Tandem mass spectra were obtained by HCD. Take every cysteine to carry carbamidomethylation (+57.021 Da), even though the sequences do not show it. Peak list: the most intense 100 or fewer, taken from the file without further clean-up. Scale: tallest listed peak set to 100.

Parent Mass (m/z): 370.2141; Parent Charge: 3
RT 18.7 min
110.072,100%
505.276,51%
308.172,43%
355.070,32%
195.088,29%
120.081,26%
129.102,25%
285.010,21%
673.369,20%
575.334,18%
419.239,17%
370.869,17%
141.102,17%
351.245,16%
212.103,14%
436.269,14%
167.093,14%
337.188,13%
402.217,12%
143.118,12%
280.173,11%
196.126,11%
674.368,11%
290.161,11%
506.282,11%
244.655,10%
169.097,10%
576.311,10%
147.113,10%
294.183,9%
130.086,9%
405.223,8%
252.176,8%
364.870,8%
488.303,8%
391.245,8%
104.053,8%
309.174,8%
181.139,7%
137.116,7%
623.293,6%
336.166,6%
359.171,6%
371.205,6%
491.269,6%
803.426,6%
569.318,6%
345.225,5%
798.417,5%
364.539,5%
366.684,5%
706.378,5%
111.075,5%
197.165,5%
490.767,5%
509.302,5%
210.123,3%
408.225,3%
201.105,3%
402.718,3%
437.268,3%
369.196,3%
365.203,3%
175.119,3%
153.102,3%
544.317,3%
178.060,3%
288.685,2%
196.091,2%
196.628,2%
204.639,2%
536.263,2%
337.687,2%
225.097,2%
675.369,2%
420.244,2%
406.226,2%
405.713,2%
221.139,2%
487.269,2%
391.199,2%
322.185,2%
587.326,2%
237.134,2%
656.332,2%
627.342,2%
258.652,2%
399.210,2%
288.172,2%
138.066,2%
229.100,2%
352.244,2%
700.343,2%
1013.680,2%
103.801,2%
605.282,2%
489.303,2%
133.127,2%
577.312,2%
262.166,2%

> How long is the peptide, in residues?
10 residues in total.

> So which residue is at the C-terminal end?
K, that is, lysine.

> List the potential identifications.
KIGHPAPNFK 99%

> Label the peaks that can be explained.
m/z 110.072: immonium H
m/z 505.276: y4
m/z 308.172: int(IGH)
m/z 195.088: int(GH)
m/z 120.081: immonium F
m/z 129.102: y1-H2O
m/z 673.369: y6
m/z 419.239: b4-NH3
m/z 141.102: b3-H2O++
m/z 212.103: int(PN)
m/z 436.269: b4
m/z 167.093: int(GH-CO)
m/z 337.188: y6++
m/z 674.368: y6 isotope
m/z 506.282: y4 isotope
m/z 169.097: int(PA)
m/z 576.311: y5
m/z 147.113: y1
m/z 294.183: y2
m/z 130.086: y1-NH3
m/z 405.223: int(IGHP)
m/z 309.174: int(IGH) isotope
m/z 359.171: int(PNF)
m/z 491.269: y9++ isotope
m/z 798.417: b8-NH3
m/z 364.539: precursor-NH3+++
m/z 111.075: immonium H isotope
m/z 490.767: y9++
m/z 210.123: b4-NH3++
m/z 408.225: y3
m/z 196.091: int(GH) isotope
m/z 337.687: y6++ isotope
m/z 675.369: y6 2nd isotope
m/z 420.244: b4-NH3 isotope
m/z 406.226: int(IGHP) isotope
m/z 405.713: y7++
m/z 487.269: y4-H2O
m/z 391.199: y3-NH3
m/z 587.326: b6-NH3
m/z 656.332: y6-NH3
m/z 258.652: b5-NH3++
m/z 577.312: y5 isotope

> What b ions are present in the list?
b4.